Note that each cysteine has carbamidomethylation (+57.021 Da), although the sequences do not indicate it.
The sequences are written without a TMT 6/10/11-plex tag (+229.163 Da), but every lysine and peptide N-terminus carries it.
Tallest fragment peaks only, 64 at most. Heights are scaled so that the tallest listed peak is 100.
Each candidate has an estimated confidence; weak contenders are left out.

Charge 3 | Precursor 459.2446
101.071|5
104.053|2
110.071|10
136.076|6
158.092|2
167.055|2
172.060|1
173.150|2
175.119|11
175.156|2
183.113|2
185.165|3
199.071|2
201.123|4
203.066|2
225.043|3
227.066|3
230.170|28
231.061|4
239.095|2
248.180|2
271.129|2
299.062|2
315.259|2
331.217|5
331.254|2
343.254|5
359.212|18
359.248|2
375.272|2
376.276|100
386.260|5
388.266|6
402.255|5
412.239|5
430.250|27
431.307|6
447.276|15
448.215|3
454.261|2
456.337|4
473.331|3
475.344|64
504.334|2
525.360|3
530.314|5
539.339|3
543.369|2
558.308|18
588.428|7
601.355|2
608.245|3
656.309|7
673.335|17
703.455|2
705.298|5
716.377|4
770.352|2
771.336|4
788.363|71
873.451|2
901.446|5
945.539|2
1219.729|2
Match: LLSQPCASDR
How sure: 90%
Formula: C54[13C]4H99N16[15N]O19S
Theoretical neutral mass: 1374.7128 Da
Share of listed intensity explained: 13%
Backbone bonds with an ion: 7 of 9
Protein's organism: Homo sapiens
Precursor neutral mass: 1374.712 Da
Stretches of unproven order: A7-D9
Annotated peaks: 175.119 -> y1; 448.215 -> y4; 608.245 -> y5; 705.298 -> y6; 343.254 -> b1; 456.337 -> b2; 543.369 -> b3; 158.092 -> y1-NH3; 525.360 -> b3-H2O; 315.259 -> a1; 101.071 -> immonium Q; 230.170 -> whole tag

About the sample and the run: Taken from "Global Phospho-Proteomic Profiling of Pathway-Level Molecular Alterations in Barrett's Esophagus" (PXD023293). Organism(s): Homo sapiens. Enzymatic digestion was performed using trypsin. Instrument of acquisition: Q Exactive HF-X. The peak lists were processed by MaxQuant, which moves fragments of known charge to their 1+ m/z.